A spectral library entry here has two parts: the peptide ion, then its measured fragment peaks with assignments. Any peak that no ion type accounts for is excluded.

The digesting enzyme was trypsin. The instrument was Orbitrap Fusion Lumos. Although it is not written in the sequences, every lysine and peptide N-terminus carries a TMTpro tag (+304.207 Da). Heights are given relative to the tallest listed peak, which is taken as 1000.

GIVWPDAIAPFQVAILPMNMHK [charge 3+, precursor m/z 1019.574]
213.0877/62 = int PD
217.1330/107 = int PF-CO
245.1280/86 = int PF
284.1231/121 = int PDA
343.1429/55 = int PMN
362.2356/56 = b1
373.1858/570 = int PFQ
399.1646/45 = int WPD
444.2227/48 = int APFQ
451.3207/190 = y1
472.2550/153 = int PFQV
475.3194/181 = b2
531.2806/205 = y6++
543.2917/222 = int PFQVA
574.3855/369 = b3
579.3048/48 = y7-NH3++
587.8229/50 = y7++
588.3773/212 = y2
611.2419/48 = int PMNMH
656.3756/98 = int PFQVAI
719.4189/81 = y3
732.4724/74 = a4
760.4658/693 = b4
833.4611/102 = y4
964.5020/83 = y5
972.5497/138 = b6
1043.5841/345 = b7
1061.5519/1000 = y6
1156.6643/353 = b8
1174.6344/266 = y7
1227.7057/707 = b9
1287.7185/120 = y8
1358.7706/153 = y9
1457.8379/56 = y10
Probability correct: 99%

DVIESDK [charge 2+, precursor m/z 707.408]
305.2144/209 = cleaved tag
420.2423/1000 = b1
451.3210/819 = y1
491.3168/162 = a2
519.3112/590 = b2
566.3490/194 = y2
604.3991/120 = a3
632.3950/655 = b3
653.3801/560 = y3
698.4032/146 = prec-H2O++
733.4450/82 = a4
761.4375/621 = b4
764.4090/61 = y4-H2O
782.4232/452 = y4
830.4589/30 = b5-H2O
848.4697/200 = b5
895.5066/333 = y5
963.4962/600 = b6
994.5746/351 = y6
Probability correct: 99%

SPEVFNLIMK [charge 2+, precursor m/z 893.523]
305.2146/509 = cleaved tag
364.2547/303 = a1
392.2468/963 = b1
451.3190/645 = y1
582.3592/1000 = y2
695.4440/978 = y3
717.4088/738 = b4
808.5267/397 = y4
922.5698/357 = y5
978.5143/388 = b6
1069.6349/610 = y6
1091.5961/463 = b7
1204.6859/397 = b8
1394.8032/581 = y9
Probability correct: 99%